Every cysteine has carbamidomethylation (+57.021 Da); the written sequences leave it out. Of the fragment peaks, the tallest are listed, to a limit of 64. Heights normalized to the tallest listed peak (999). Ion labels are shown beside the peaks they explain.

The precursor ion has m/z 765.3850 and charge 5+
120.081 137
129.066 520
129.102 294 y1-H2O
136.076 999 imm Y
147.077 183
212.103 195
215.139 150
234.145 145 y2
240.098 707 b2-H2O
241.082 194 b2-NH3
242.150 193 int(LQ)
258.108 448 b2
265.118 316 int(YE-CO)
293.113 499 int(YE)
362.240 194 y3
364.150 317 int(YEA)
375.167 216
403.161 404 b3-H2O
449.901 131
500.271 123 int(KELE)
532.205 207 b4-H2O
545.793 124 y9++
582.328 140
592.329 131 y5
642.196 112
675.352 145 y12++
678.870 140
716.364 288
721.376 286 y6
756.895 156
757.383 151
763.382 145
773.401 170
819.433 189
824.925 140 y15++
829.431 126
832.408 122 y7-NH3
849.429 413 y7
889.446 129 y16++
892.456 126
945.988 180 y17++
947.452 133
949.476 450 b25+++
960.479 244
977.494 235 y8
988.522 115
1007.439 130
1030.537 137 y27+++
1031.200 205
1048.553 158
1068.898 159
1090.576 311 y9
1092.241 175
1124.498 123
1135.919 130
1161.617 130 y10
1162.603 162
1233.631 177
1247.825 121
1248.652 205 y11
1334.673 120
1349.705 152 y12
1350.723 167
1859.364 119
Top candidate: EQYEALQEETRVAQKELEEAVTSALQQETEKSK (90%)
Modified residues: none
Formula: C161H264N44O63
Monoisotopic mass: 3821.8807 Da
Share of listed intensity explained: 59%
Precursor neutral mass: 3821.889 Da
Stretches of unproven order: E1-Q2, Y3-L6, Q7-E16, E19-V21, T29-E30, S32-K33

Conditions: Source species: Homo sapiens. Experimental condition: clinical group: histologically normal; time: fetal; material: ovary; extract: basic reversed-phase peptide fractionation; method: basic reversed-phase fractionation, LTQ Orbitrap Elite; fraction: 24. Protease used: trypsin. For these spectra the fragmentation method was HCD.